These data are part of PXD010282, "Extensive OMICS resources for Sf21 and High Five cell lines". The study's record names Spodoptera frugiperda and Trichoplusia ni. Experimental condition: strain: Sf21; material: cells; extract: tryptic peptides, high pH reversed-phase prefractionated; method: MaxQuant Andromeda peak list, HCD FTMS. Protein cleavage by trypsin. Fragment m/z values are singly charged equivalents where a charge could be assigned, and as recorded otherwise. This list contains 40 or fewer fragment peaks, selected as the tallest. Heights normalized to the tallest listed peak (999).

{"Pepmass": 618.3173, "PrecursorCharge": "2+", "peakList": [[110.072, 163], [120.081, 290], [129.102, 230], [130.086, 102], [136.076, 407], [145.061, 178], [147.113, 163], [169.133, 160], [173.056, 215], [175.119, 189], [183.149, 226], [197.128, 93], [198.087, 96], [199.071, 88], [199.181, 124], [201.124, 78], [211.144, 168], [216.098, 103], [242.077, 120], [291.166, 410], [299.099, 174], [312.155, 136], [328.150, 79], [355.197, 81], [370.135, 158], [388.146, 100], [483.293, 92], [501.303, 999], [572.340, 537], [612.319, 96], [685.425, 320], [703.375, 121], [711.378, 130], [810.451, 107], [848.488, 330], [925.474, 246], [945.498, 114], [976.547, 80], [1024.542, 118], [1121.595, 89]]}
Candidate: DGSGAYLAPIGSK
Reliability: 0.99
Not ruled out: nothing close
Theoretical neutral mass: 1234.6194 Da
Precursor error: +0.6 ppm
Share of listed intensity explained: 69%
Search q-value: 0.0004
Observed mass: 1234.620 Da
Interpreted peaks: 501.303 is y5; 572.340 is y6; 291.166 is y3; 136.076 is imm(Y); 848.488 is y8; 685.425 is y7; 129.102 is y1-H2O; 183.149 is internal PI-CO; 173.056 is b2; 145.061 is a2; 299.099 is b4-H2O; 211.144 is internal PI; 147.113 is y1; 370.135 is b5-H2O; 242.077 is b3-H2O; 216.098 is internal SGA; 130.086 is y1-NH3; 388.146 is b5; 198.087 is internal SGA-H2O; 483.293 is y5-H2O; 355.197 is internal PIGS; 976.547 is y10